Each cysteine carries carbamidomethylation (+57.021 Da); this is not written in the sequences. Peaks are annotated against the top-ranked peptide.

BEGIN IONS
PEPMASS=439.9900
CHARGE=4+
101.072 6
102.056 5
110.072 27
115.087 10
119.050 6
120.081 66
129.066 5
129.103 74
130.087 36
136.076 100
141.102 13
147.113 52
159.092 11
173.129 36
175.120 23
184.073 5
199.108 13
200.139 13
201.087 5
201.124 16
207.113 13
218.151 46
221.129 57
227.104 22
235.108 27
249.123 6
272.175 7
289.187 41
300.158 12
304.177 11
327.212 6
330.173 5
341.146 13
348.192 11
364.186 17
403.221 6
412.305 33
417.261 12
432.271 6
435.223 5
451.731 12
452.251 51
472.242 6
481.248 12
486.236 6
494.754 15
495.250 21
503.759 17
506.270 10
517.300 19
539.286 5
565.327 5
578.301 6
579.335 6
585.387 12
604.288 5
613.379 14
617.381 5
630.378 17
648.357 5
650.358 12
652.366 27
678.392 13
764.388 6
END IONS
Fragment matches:
- 136.076: imm Y
- 129.103: y1-H2O+
- 120.081: imm F
- 147.113: y1+
- 452.251: y4+
- 218.151: y2+
- 289.187: y3+
- 130.087: y1-NH3+
- 652.366: y6+
- 235.108: internal YA
- 227.104: internal PE
- 495.250: b8-NH3++
- 364.186: internal SLY
- 503.759: b8++
- 201.124: y2-NH3+
- 494.754: b8-H2O++
- 200.139: y2-H2O+
- 199.108: internal PE-CO
- 341.146: internal PEN
- 207.113: internal YA-CO
- 451.731: b7-NH3++
- 304.177: b2+
- 348.192: internal LYA
- 432.271: b3+
- 579.335: b4+
- 403.221: b6++
- 435.223: y4-NH3+
- 102.056: imm E
Assignment: RFKFPENSVSLYAAK
Reliability: 99%
Formula: C82H125N21O22
Calculated monoisotopic mass: 1755.9308 Da
Error: +0.1 ppm
Matched intensity: 63%
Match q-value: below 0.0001
From protein: 40S ribosomal protein S3 (crp-10, Q7RV52)
Residues: 79-93
Stretches of unproven order: R1-F2, P5-E6, N7-S8, S10-L11

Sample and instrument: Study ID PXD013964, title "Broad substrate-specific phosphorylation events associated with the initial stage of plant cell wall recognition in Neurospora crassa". Origin (species): Neurospora crassa. Experimental condition: strain: FGSC 2489; genotype: wild type; medium: Vogel's salts, pre-grown on 2% sucrose; treatment: D-xylose; dose: 2 mM; time: 2 minute. Peptides were generated by digestion with trypsin. The experiment used Q Exactive as its mass spectrometer.